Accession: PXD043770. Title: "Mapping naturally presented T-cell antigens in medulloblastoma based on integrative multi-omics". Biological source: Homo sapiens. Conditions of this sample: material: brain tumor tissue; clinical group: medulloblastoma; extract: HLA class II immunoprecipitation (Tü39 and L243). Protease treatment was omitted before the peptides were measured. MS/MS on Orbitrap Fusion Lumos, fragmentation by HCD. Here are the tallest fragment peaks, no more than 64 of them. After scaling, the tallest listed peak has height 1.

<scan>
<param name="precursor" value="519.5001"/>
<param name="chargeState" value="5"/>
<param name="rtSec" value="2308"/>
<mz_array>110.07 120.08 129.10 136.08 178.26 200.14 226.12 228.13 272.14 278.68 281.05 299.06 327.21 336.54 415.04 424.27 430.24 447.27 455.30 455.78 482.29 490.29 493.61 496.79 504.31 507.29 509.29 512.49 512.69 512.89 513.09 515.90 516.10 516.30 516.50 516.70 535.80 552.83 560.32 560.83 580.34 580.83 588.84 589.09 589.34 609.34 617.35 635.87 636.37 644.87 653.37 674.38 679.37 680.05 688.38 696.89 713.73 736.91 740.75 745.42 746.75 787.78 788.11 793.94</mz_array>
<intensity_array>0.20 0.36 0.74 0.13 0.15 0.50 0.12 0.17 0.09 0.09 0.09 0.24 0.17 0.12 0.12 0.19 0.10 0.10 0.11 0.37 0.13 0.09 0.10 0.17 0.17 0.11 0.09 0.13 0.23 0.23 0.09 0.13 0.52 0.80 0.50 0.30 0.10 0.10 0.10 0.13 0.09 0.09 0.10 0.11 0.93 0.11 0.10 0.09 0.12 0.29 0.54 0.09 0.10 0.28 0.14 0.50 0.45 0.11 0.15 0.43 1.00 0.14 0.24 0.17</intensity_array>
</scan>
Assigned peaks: 609.34 is y5, 496.79 is y9++, 560.83 is y10++, 589.34 is y11++, 653.37 is y12++, 696.89 is y13++, 745.42 is y14++, 793.94 is y15++, 680.05 is y19+++, 713.73 is y20+++, 746.75 is y21+++, 455.30 is b4, 278.68 is b5++, 327.21 is b6++, 455.78 is b8++, 504.31 is b9++, 336.54 is b9+++, 552.83 is b10++, 644.87 is b12++, 580.34 is y11-H2O++, 580.83 is y11-NH3++, 688.38 is y13-NH3++, 736.91 is y14-NH3++, 226.12 is b2-NH3, 636.37 is b6-NH3, 447.27 is b8-NH3++, 635.87 is b12-H2O++, 515.90 is parent-H2O^5, 516.10 is parent-NH3^5, 200.14 is internal NI-CO, 228.13 is internal NI, 120.08 is Imm-F, 516.30 is parent-NH3^5 isotope, 516.50 is parent-NH3^5 2nd isotope, 516.70 is parent-NH3^5 3rd isotope
Assignment: KNIVTPRTPPPSQGKGRGLSLSRF
Posterior probability: 99%
Modified residues: none
Precursor mass error: +1.1 ppm
Matched intensity: 70%
Backbone bonds with an ion: 13 of 23
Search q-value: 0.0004
Protein: Myelin basic protein (MBP, P02686)
Location: 225-248
Precursor neutral mass: 2592.464 Da